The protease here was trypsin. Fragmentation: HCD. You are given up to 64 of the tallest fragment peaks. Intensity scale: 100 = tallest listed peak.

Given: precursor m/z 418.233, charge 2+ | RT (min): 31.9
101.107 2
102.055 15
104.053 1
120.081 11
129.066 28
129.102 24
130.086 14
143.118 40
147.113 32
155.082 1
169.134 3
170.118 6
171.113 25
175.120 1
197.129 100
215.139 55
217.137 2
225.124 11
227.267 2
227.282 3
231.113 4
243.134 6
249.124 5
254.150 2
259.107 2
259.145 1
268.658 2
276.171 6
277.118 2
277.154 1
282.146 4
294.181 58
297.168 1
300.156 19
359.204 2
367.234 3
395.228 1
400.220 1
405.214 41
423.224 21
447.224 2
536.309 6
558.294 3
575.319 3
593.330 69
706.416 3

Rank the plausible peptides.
{"EIGLEFK": 0.95}

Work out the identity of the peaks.
147.11 (y1+) | 294.18 (y2+) | 423.22 (y3+) | 536.31 (y4+) | 268.66 (y4++) | 593.33 (y5+) | 297.17 (y5++) | 706.42 (y6+) | 243.13 (b2+) | 300.16 (b3+) | 129.10 (y1-H2O+) | 130.09 (y1-NH3+) | 276.17 (y2-H2O+) | 277.15 (y2-NH3+) | 405.21 (y3-H2O+) | 575.32 (y5-H2O+) | 225.12 (b2-H2O+) | 282.15 (b3-H2O+) | 395.23 (b4-H2O+) | 102.06 (a1+) | 215.14 (a2+) | 143.12 (int. IG-CO) | 171.11 (int. IG) | 249.12 (int. EF-CO) | 259.11 (int. EF-H2O) | 277.12 (int. EF) | 447.22 (int. GLEF) | 101.11 (imm K) | 120.08 (imm F)

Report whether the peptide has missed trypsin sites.
Count: 0.